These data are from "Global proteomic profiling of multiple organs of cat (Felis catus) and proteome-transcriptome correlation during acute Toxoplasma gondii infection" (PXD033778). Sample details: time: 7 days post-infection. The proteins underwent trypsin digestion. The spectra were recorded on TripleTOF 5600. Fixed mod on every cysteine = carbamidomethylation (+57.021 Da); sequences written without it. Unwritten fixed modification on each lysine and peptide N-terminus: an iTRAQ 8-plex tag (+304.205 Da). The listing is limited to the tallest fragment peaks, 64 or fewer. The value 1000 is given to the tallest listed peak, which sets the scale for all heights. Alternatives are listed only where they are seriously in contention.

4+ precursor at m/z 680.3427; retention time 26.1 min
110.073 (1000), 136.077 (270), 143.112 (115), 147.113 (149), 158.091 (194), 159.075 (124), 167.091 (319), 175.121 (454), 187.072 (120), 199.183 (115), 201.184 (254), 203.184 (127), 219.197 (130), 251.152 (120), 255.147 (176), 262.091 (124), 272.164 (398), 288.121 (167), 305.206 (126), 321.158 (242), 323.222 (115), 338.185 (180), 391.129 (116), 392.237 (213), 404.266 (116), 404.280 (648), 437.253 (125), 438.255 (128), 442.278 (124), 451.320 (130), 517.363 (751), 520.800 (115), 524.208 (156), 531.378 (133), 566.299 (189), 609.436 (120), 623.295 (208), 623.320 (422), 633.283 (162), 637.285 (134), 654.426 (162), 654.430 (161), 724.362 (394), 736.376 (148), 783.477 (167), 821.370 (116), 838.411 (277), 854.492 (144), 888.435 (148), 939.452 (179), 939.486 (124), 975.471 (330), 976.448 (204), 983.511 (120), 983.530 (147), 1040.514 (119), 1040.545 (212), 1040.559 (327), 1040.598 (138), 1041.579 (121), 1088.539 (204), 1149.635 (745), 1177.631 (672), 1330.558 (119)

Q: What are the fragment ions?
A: 175.121 is y1 +R, 338.185 is y2 +Y, 437.253 is y3 +V, 566.299 is y4 +E, 623.320 is y5 +G, 724.362 is y6 +T, 838.411 is y7 +N, 939.452 is y8 +T, 404.280 is b1 +V, 517.363 is b2 +L, 654.426 is b3 +H, 783.477 is b4 +E, 392.237 is b4^2, 854.492 is b5 +A, 983.530 is b6 +E, 1040.559 is b7 +G, 1177.631 is b8 +H, 158.091 is y1-NH3, 321.158 is y2-NH3, 821.370 is y7-NH3, 1149.635 is a8, 159.075 is internal TG, 187.072 is internal EG, 251.152 is internal LH, 288.121 is internal TGE, 391.129 is internal TCE, 110.073 is imm(H), 136.077 is imm(Y)

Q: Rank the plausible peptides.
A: VLHEAEGHIVTCETNTGEVYR [99%]

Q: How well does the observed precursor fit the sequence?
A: A theoretical m/z of 680.3419 puts the error at +1.1 ppm.

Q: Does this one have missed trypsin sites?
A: It has none.

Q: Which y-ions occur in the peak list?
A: y1, y2, y3, y4, y5, y6, y7 and y8.

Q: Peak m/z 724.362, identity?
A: m/z 724.362 represents y6, namely the last 6 residues (TGEVYR), charge 1+.